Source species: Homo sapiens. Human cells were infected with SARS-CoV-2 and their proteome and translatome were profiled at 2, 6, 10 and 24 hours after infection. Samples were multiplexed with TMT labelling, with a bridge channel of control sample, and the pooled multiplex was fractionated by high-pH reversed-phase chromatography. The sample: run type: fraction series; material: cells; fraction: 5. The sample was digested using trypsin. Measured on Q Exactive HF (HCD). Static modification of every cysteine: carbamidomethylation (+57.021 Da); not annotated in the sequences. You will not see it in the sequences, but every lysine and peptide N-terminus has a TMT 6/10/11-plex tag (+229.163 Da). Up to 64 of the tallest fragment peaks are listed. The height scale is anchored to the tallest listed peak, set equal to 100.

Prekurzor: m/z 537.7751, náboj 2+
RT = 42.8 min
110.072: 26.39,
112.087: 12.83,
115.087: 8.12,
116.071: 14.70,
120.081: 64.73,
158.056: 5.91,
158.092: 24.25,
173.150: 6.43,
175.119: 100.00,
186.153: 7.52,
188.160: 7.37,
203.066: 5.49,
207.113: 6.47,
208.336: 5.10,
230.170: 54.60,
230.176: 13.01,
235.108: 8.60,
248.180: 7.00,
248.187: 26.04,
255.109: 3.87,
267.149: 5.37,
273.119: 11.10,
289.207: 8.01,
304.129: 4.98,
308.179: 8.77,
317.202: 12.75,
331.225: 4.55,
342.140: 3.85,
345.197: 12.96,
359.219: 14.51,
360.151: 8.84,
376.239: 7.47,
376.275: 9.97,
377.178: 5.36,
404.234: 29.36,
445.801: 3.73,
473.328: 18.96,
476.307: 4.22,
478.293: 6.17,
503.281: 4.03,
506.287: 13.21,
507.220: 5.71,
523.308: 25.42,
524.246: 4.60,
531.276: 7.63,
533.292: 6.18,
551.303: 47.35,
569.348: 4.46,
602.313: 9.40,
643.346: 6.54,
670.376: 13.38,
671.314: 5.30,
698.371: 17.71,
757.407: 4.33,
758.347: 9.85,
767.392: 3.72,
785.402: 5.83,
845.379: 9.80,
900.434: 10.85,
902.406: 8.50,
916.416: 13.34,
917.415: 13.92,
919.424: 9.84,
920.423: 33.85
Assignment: SSFFSDR
Certainty: confident
PTMs: only the fixed ones | Measured neutral mass: 1073.536 Da
Matched peaks: 112.087 [imm R-NH3]; 120.081 [imm F]; 158.092 [y1-NH3]; 175.119 [y1]; 203.066 [internal SD]; 207.113 [internal SF-CO]; 230.170 [cleaved tag]; 235.108 [internal SF]; 273.119 [y2-NH3]; 289.207 [a1]; 317.202 [b1]; 360.151 [y3-NH3]; 376.239 [a2]; 377.178 [y3]; 404.234 [b2]; 507.220 [y4-NH3]; 523.308 [a3]; 524.246 [y4]; 533.292 [b3-H2O]; 551.303 [b3]; 670.376 [a4]; 671.314 [y5]; 698.371 [b4]; 757.407 [a5]; 758.347 [y6]; 767.392 [b5-H2O]; 785.402 [b5]; 900.434 [b6]